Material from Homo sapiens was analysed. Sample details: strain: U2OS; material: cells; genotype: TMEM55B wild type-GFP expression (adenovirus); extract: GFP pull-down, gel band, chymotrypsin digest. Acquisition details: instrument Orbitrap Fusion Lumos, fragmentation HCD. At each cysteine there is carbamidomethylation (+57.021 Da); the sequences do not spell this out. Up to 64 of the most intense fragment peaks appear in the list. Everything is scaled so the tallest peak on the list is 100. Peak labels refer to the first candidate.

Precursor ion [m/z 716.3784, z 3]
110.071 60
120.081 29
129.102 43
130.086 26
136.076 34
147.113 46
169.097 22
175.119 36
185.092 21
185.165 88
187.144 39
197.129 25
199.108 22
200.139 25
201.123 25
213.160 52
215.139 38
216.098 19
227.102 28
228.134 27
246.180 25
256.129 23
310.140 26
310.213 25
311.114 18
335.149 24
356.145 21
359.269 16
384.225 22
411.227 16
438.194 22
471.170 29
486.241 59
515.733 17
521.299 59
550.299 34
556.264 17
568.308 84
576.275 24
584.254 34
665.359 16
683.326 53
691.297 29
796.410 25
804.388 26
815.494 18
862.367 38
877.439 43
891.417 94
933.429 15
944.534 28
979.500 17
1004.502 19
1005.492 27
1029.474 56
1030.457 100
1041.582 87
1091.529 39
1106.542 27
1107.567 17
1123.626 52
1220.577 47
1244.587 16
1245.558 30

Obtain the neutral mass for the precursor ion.
2146.113 Da, i.e. (m/z − 1.00728) × 3.

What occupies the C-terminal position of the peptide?
Lysine, i.e. K.

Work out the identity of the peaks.
y1 +K (147.113), y2 +V (246.180), y3 +I (359.269), y7 (815.494), y8 +E (944.534), y9 +P (1041.582), y9^2 (521.299), b4 (384.225), b6 +PS (568.308), b7 +P (665.359), b9 +PD (877.439), b10 +Q (1005.492), b11 +T (1106.542), y1-H2O (129.102), y1-NH3 (130.086), b6-H2O (550.299), int(PSA) (256.129), int(PPD) (310.140), int(PEE) (356.145), int(PEED) (471.170), int(PEEDL) (584.254), int(PEEDLV) (683.326)

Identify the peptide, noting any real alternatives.
KPSAPSPPDQTPEEDLVIVK [99%]

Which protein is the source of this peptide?
Zinc finger protein with KRAB and SCAN domains 8 (ZKSCAN8, Q15776), residues 7 to 26.